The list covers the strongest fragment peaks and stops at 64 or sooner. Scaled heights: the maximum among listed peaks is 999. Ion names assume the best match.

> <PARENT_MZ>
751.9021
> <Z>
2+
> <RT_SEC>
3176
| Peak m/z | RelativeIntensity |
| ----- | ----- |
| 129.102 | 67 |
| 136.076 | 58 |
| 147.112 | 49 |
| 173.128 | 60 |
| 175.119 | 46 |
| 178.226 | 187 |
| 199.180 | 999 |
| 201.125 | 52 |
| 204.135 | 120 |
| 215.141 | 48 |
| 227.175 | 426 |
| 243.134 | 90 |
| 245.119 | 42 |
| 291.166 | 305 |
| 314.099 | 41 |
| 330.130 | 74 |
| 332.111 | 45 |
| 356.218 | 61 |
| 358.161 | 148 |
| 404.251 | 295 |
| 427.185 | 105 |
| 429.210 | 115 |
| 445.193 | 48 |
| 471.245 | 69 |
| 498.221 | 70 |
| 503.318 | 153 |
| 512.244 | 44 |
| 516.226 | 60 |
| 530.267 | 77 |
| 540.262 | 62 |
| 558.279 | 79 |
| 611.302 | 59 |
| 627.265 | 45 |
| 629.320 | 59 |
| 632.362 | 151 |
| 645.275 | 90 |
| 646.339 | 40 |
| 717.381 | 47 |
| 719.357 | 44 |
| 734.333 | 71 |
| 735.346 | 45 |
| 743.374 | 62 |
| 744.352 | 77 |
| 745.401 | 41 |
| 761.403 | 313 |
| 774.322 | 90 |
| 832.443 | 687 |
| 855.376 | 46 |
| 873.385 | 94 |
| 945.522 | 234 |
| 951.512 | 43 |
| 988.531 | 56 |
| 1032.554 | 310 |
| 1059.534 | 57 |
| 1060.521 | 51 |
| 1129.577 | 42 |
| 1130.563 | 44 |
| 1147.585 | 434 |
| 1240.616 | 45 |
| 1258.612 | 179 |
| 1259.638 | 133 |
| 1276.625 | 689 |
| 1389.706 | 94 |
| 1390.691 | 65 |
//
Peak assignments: [(147.112, "y1 +K"), (204.135, "y2 +G"), (291.166, "y3 +S"), (404.251, "y4 +L"), (503.318, "y5 +V"), (632.362, "y6 +E"), (761.403, "y7 +E"), (832.443, "y8 +A"), (945.522, "y9 +L"), (1032.554, "y10 +S"), (1147.585, "y11 +D"), (1276.625, "y12 +E"), (1389.706, "y13 +L"), (227.175, "b2 +LL"), (356.218, "b3 +E"), (471.245, "b4 +D"), (558.279, "b5 +S"), (129.102, "y1-H2O"), (1129.577, "y11-H2O"), (1130.563, "y11-NH3"), (1258.612, "y12-H2O"), (540.262, "b5-H2O"), (199.180, "a2"), (173.128, "SL-CO internal"), (201.125, "SL internal"), (215.141, "LE-CO internal"), (243.134, "LE internal"), (314.099, "EDS-H2O internal"), (330.130, "AEE internal"), (332.111, "EDS internal"), (358.161, "LED internal"), (445.193, "LEDS internal")]
Possible peptides:
1) LLEDSLAEEVLSGK: firm
Modifications: none; Calculated monoisotopic mass: 1501.7876 Da; Cleavages seen: 13 of 13; Order not shown by the fragments: none

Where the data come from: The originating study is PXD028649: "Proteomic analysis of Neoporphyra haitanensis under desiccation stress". Taxonomy: Pyropia haitanensis. The study asks how the intertidal red alga Neoporphyra haitanensis responds at the protein level to desiccation and rehydration cycling. Thalli were air-dried to set relative water contents and then rehydrated. These runs compare fully hydrated thalli with thalli dried to 5% relative water content, using label-free proteomics. Conditions of this sample: material: thalli; treatment: desiccation to 5% relative water content. For digestion, trypsin was used. Instrument used: Orbitrap Fusion Lumos. Fragmentation used: HCD.